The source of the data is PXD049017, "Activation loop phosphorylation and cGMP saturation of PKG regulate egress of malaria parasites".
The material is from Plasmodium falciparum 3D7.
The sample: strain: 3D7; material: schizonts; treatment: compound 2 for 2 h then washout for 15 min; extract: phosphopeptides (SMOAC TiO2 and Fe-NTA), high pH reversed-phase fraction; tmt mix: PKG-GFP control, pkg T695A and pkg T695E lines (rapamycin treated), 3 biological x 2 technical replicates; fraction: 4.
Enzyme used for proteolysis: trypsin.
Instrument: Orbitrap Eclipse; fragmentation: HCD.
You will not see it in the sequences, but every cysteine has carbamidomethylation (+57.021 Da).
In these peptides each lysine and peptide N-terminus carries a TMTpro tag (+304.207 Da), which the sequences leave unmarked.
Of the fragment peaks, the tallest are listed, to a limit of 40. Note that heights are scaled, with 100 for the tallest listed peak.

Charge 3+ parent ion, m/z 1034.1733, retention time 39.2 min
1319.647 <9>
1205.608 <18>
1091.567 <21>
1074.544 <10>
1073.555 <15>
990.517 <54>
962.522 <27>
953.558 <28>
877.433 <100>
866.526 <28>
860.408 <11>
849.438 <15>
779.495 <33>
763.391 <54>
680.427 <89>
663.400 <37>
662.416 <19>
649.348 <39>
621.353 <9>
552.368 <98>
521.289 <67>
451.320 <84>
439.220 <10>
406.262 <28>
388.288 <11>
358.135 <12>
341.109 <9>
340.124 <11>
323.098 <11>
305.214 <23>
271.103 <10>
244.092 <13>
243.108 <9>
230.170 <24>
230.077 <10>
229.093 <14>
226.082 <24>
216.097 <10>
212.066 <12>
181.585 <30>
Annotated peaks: {"y1": 451.320, "y2": 552.368, "y3": 680.427, "y4": 779.495, "y5": 866.526, "y6": 953.558, "b1": 406.262, "b2": 521.289, "b3": 649.348, "b4": 763.391, "b5": 877.433, "b6": 990.517, "b7": 1091.567, "b8": 1205.608, "b9": 1319.647, "y3-H2O": 662.416, "y3-NH3": 663.400, "b5-NH3": 860.408, "b7-H2O": 1073.555, "b7-NH3": 1074.544, "a3": 621.353, "a5": 849.438, "a6": 962.522, "internal-TN": 216.097, "internal-NN": 229.093, "internal-ND": 230.077, "internal-QN": 243.108, "internal-DQ": 244.092, "internal-DQN": 358.135, "whole tag": 305.214}
Rank 1: TDQNNLTNNENQNNDNSSVQTK
Estimated probability: 99%
Modifications: only the fixed ones; Molecular formula: C111[13C]14H204N36[15N]4O51; Mass error: +1.0 ppm; Bond coverage: 15 of 21; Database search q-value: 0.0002; Taxon: Plasmodium falciparum; Observed mass: 3099.498 Da; Residues whose order the peaks leave open: E10-N16